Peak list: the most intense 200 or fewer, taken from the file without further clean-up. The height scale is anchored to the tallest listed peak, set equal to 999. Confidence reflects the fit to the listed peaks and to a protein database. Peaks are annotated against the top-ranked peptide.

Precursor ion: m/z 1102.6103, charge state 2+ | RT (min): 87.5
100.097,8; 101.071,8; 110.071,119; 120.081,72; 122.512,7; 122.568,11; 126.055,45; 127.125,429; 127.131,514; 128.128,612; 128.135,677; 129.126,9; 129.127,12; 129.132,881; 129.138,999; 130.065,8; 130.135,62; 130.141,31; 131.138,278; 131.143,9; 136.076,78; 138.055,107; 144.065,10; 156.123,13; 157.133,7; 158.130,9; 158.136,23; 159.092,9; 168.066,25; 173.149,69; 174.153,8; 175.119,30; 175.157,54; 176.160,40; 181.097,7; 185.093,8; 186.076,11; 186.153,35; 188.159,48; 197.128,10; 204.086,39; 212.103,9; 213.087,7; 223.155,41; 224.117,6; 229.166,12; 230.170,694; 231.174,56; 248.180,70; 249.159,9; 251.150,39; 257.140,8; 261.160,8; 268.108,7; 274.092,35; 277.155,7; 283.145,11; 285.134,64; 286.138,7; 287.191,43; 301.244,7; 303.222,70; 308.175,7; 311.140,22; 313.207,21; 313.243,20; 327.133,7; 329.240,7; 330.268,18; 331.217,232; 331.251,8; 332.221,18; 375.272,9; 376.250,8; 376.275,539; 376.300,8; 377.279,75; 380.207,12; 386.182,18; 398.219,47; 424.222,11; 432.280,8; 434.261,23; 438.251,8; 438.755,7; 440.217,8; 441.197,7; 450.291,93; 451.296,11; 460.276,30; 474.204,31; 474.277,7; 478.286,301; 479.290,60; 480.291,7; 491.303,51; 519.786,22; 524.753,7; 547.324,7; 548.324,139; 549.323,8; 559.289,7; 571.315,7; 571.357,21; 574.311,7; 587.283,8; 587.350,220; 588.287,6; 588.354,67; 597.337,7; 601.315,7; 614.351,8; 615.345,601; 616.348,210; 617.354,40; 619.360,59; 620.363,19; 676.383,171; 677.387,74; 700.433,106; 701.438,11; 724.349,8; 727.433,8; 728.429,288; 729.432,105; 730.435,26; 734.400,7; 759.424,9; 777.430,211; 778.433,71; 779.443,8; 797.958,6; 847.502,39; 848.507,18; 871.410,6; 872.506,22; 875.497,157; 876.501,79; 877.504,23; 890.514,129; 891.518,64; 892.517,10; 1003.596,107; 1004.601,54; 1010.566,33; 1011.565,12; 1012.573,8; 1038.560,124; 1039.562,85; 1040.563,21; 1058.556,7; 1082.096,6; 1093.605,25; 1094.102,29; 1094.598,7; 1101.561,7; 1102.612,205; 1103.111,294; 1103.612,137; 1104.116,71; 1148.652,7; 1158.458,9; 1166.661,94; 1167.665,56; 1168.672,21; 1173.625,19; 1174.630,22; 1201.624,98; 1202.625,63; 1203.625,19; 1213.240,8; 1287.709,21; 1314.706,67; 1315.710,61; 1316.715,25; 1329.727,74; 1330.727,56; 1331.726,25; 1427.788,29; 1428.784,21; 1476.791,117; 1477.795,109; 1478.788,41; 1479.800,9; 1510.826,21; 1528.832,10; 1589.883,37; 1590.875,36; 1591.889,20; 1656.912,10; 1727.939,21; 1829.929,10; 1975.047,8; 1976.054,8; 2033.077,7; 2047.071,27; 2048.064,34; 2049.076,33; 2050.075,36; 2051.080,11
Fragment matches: 376.28 (y1), 491.30 (y2), 548.32 (y3), 619.36 (y4), 676.38 (y5), 777.43 (y6), 890.51 (y7), 1003.60 (y8), 1166.66 (y9), 1329.73 (y10), 1476.79 (y11), 1589.88 (y12), 331.22 (b1), 478.29 (b2), 615.35 (b3), 728.43 (b4), 875.50 (b5), 1038.56 (b6), 1201.62 (b7), 601.32 (b7²⁺), 1314.71 (b8), 1427.79 (b9), 1528.83 (b10), 1656.91 (b12), 474.28 (y2-NH3), 759.42 (y6-H2O), 872.51 (y7-H2O), 1148.65 (y9-H2O), 460.28 (b2-H2O), 597.34 (b3-H2O), 1510.83 (b10-H2O), 303.22 (a1), 450.29 (a2), 587.35 (a3), 700.43 (a4), 847.50 (a5), 1010.57 (a6), 1173.63 (a7), 1093.61 (prec-H2O²⁺), 1102.61 (prec²⁺), 223.16 (HI-CO internal), 249.16 (YL-CO internal), 251.15 (HI internal), 257.14 (FH-CO internal), 261.16 (IF internal), 277.16 (YL internal), 283.15 (FY-CO internal), 285.13 (FH internal), 311.14 (FY internal), 327.13 (YY internal), 398.22 (FHI internal), 424.22 (IFY internal), 440.22 (YYL internal), 474.20 (FYY internal), 587.28 (IFYY internal), 110.07 (immonium H), 120.08 (immonium F), 136.08 (immonium Y), 230.17 (cleaved tag), 127.13 (reporter ion), 127.13 (reporter ion), 128.13 (reporter ion), 128.14 (reporter ion), 129.13 (reporter ion), 129.13 (reporter ion), 129.13 (reporter ion), 129.14 (reporter ion), 130.14 (reporter ion), 130.14 (reporter ion), 131.14 (reporter ion), 131.14 (reporter ion), 231.17 (cleaved tag isotope), 286.14 (FH internal isotope), 332.22 (b1 isotope), 377.28 (y1 isotope), 451.30 (a2 isotope), 479.29 (b2 isotope), 480.29 (b2 2nd isotope), 549.32 (y3 isotope), 588.35 (a3 isotope), 616.35 (b3 isotope), 617.35 (b3 2nd isotope), 620.36 (y4 isotope), 677.39 (y5 isotope), 701.44 (a4 isotope), 729.43 (b4 isotope), 730.44 (b4 2nd isotope), 778.43 (y6 isotope), 779.44 (y6 2nd isotope), 848.51 (a5 isotope), 876.50 (b5 isotope), 877.50 (b5 2nd isotope), 891.52 (y7 isotope), 892.52 (y7 2nd isotope), 1004.60 (y8 isotope), 1011.57 (a6 isotope), 1012.57 (a6 2nd isotope), 1039.56 (b6 isotope), 1040.56 (b6 2nd isotope), 1094.10 (prec-H2O²⁺ isotope), 1094.60 (prec-H2O²⁺ 2nd isotope), 1103.11 (prec²⁺ isotope), 1103.61 (prec²⁺ 2nd isotope), 1104.12 (prec²⁺ 3rd isotope), 1167.67 (y9 isotope), 1168.67 (y9 2nd isotope), 1174.63 (a7 isotope), 1202.63 (b7 isotope), 1203.63 (b7 2nd isotope), 1315.71 (b8 isotope), 1316.72 (b8 2nd isotope), 1330.73 (y10 isotope), 1331.73 (y10 2nd isotope), 1428.78 (b9 isotope), 1477.80 (y11 isotope), 1478.79 (y11 2nd isotope), 1479.80 (y11 3rd isotope), 1590.88 (y12 isotope), 1591.89 (y12 2nd isotope)
Peptide call: (+229.16)-TFHIFYYLLTGAGDK(+229.16) - 99%
Modified residues: a TMT 6/10/11-plex tag on the N-terminus and a TMT 6/10/11-plex tag on K15
Mass error: -1.0 ppm
Backbone bonds with an ion: 14 of 14
Taxon: Oreochromis niloticus
Precursor neutral mass: 2203.206 Da
Order not fixed by the main ion series: none

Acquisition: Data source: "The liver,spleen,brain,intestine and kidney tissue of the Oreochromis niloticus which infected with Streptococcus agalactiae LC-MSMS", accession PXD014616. Sample species: Oreochromis niloticus niloticus. Protease: trypsin. Spectra from Q Exactive, fragmentation method HCD.